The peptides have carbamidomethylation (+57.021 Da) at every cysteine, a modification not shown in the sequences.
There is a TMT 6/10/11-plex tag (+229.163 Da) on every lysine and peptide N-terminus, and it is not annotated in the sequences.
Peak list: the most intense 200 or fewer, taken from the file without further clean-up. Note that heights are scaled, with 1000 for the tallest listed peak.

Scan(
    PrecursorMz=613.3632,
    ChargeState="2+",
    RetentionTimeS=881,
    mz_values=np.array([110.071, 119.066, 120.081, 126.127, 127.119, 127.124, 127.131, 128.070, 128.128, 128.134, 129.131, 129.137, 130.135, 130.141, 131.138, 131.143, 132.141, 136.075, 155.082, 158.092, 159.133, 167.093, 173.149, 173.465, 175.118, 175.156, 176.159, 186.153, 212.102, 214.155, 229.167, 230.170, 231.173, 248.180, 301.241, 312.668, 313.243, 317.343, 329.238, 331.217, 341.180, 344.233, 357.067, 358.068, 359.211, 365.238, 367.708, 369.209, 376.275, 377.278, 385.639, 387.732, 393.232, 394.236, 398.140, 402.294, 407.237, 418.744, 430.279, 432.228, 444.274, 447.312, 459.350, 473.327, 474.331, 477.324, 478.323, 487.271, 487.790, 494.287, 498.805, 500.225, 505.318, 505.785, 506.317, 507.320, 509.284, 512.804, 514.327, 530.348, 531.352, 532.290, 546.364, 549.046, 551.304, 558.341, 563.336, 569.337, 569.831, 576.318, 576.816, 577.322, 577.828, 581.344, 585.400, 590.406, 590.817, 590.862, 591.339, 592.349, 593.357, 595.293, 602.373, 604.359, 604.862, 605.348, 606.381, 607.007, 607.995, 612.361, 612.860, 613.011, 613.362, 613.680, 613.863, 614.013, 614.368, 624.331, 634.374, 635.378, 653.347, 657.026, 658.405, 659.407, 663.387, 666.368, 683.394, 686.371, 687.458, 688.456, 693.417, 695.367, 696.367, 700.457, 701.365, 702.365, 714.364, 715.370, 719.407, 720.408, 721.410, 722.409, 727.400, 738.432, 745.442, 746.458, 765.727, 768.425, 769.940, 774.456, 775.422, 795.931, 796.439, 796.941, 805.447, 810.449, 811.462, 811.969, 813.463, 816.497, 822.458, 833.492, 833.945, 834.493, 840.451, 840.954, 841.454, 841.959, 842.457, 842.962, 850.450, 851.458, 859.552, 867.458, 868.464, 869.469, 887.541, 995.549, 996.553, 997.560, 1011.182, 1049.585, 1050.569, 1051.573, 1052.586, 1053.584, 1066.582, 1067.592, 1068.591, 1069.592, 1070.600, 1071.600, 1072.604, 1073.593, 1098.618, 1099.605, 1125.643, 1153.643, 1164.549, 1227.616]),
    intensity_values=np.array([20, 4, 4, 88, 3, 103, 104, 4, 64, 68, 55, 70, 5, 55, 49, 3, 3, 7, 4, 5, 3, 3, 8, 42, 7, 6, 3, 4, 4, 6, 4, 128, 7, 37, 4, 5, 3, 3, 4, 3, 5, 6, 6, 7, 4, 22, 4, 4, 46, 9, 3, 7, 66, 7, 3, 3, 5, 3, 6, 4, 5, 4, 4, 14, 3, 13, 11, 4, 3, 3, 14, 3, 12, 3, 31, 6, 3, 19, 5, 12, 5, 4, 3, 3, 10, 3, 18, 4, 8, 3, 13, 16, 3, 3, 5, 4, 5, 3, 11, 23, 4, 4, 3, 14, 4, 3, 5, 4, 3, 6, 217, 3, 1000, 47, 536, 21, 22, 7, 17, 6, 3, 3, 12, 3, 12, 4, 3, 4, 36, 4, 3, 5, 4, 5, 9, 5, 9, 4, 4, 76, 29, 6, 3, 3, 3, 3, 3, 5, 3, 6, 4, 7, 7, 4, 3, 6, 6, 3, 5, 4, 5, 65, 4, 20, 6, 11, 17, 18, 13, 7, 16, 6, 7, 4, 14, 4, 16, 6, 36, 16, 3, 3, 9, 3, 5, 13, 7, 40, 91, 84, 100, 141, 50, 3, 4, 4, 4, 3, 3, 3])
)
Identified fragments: 126.127 (reporter) | 127.119 (reporter) | 127.124 (reporter) | 127.131 (reporter) | 128.128 (reporter) | 128.134 (reporter) | 129.131 (reporter) | 129.137 (reporter) | 130.135 (reporter) | 130.141 (reporter) | 131.138 (reporter) | 131.143 (reporter) | 132.141 (reporter isotope) | 136.075 (imm(Y)) | 230.170 (intact tag) | 231.173 (intact tag isotope) | 365.238 (a1) | 376.275 (y1) | 377.278 (y1 isotope) | 393.232 (b1) | 394.236 (b1 isotope) | 505.318 (y2) | 506.317 (b2) | 507.320 (b2 isotope) | 563.336 (b3) | 592.349 (y3) | 593.357 (y3 isotope) | 604.359 (parent-H2O^2) | 604.862 (parent-H2O^2 isotope) | 606.381 (a4) | 613.362 (parent^2) | 613.863 (parent^2 isotope) | 614.368 (parent^2 2nd isotope) | 634.374 (b4) | 635.378 (b4 isotope) | 663.387 (y4) | 720.408 (y5) | 721.410 (y5 isotope) | 722.409 (y5 2nd isotope) | 822.458 (a6) | 833.492 (y6) | 834.493 (y6 isotope) | 850.450 (b6) | 851.458 (b6 isotope)
Call: YIGASEK
Confidence in the match: firm
Alternative assignments: n/a
PTMs: only the fixed ones
Calculated mass: 1224.7120 Da
Precursor error: -0.1 ppm
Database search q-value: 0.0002
Protein match: Peroxisomal ATPase PEX1 (CTHT_0057230, G0SCH3)
Residues: 949-955
Measured neutral mass: 1224.712 Da
Stretches of unproven order: none

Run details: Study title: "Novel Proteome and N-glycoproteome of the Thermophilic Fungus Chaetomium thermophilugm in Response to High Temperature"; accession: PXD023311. Origin (species): Thermochaetoides thermophila. Experimental condition: strain: CGMCC 3.17990; material: mycelium; medium: CCM medium; time: 3 days growth; temperature: 30, 50 and 55 °C mixed in one TMT set; fraction: 3. Enzyme used for proteolysis: trypsin. Spectra from Q Exactive Plus, fragmentation method HCD.